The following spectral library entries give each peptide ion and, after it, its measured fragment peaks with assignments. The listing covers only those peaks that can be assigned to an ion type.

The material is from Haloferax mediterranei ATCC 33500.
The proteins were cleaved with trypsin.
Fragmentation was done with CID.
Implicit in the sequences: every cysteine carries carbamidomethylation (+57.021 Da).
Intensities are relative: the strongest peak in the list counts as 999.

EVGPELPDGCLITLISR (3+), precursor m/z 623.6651
72.080 / 82 [imm(V)]
86.096 / 999 [imm(L/I)]
175.119 / 114 [y1]
187.143 / 49 [int(IT-CO)]
201.121 / 74 [a2]
211.105 / 59 [b2-H2O]
215.137 / 80 [int(IT)]
229.116 / 46 [b2]
262.146 / 83 [y2]
284.122 / 129 [int(GPE)]
375.230 / 150 [y3]
408.262 / 59 [y7++]
488.322 / 132 [y4]
494.224 / 71 [b5-H2O]
543.223 / 57 [int(PDGCL)]
589.361 / 516 [y5]
607.303 / 60 [b6-H2O]
613.828 / 120 [y11-H2O++]
625.317 / 119 [b6]
702.450 / 366 [y6]
815.535 / 125 [y7]
1054.449 / 152 [b10]
1147.601 / 48 [y10]
1167.522 / 61 [b11]
Conf.: secure, 99%